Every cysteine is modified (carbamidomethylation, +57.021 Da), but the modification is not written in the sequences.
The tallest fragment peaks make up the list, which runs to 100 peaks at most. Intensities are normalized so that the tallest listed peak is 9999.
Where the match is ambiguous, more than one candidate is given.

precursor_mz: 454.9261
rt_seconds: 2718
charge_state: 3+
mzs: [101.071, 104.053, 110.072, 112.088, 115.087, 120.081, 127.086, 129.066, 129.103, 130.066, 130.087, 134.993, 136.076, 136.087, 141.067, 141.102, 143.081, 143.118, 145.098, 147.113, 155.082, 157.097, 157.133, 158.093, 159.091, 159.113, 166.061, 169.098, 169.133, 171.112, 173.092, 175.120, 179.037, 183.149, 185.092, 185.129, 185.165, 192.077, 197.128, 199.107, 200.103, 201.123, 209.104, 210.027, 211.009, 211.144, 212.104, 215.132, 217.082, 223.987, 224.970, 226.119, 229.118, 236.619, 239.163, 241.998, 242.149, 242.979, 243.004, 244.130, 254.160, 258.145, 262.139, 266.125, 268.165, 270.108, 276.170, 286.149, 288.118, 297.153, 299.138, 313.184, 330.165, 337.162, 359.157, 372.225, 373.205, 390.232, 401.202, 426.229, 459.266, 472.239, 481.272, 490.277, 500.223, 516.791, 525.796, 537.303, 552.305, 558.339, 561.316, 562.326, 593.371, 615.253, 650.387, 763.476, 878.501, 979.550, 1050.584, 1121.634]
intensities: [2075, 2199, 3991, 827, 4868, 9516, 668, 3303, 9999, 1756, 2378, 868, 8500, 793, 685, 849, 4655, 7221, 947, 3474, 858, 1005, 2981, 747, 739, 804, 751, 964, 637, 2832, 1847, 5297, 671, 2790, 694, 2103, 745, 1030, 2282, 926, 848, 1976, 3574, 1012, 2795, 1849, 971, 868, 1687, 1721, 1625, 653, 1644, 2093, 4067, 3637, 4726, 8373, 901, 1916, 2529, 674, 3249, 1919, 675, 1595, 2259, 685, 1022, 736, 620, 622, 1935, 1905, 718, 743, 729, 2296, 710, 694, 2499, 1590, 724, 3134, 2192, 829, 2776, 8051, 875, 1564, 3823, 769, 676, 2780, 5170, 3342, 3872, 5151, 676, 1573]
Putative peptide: AGIAATDLIFKDK
Match probability: 99%
Modifications: none
Theoretical neutral mass: 1361.7555 Da
Bond coverage: 11 of 12
Protein: ABC transporter substrate-binding protein (FRAAL1144, Q0RRL1)
Measured neutral mass: 1361.756 Da
Order taken from the database: A1-G2
Annotation: 129.103 y1-H2O, 120.081 immonium F, 537.303 y4, 650.387 y5, 979.550 y8, 242.149 b3, 878.501 y7, 561.316 y10++, 147.113 y1, 763.476 y6, 129.066 b2, 262.139 y2, 490.277 y8++, 525.796 y9++, 130.087 y1-NH3, 390.232 y3, 101.071 a2, 330.165 internal TDL, 244.130 y2-H2O, 270.108 internal ATD-H2O, 1121.634 y10, 288.118 internal ATD, 552.305 y10-H2O++, 516.791 y9-H2O++, 372.225 y3-H2O, 373.205 y3-NH3, 481.272 y8-H2O++, 359.157 internal AATD, 401.202 internal ATDL, 1050.584 y9, 313.184 b4

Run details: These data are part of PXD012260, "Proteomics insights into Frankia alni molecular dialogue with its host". This sample is of Frankia alni ACN14a origin. Sample conditions: strain: ACN14a. Digestion was done with trypsin. Instrument | Q Exactive.